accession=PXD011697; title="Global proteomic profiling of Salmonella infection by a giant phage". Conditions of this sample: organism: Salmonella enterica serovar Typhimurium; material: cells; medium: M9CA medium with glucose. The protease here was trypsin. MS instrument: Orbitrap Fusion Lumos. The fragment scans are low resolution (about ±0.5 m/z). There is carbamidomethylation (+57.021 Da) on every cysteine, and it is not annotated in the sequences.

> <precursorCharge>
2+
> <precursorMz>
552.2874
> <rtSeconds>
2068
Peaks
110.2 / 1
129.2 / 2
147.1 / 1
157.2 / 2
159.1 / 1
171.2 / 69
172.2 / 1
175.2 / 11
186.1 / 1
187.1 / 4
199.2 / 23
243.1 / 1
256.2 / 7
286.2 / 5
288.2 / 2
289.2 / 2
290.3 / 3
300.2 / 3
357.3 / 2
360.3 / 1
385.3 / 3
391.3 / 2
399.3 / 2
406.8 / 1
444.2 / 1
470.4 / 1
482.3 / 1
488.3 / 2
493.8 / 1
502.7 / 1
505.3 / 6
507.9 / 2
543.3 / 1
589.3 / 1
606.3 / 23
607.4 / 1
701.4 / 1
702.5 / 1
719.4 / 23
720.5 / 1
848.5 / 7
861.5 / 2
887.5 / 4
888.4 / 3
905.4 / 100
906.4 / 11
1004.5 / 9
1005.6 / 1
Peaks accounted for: 157.2 y1-H2O | 171.2 a2 | 175.2 y1 | 199.2 b2 | 256.2 b3 | 290.3 y2 | 357.3 a4 | 385.3 b4 | 391.3 y3 | 505.3 y4 | 606.3 y5 | 607.4 y5 isotope | 719.4 y6 | 720.5 y6 isotope | 848.5 y7 | 887.5 y8-H2O | 905.4 y8 | 906.4 y8 isotope | 1004.5 y9 | 1005.6 y9 isotope
Interpretation: VVGELTNTDR (99%)
Formula: C45H78N14O18
Monoisotopic mass: 1102.5619 Da
Mass error: -1.5 ppm
Share of listed intensity explained: 86%
Bond coverage: 9 of 9
Observed mass: 1102.560 Da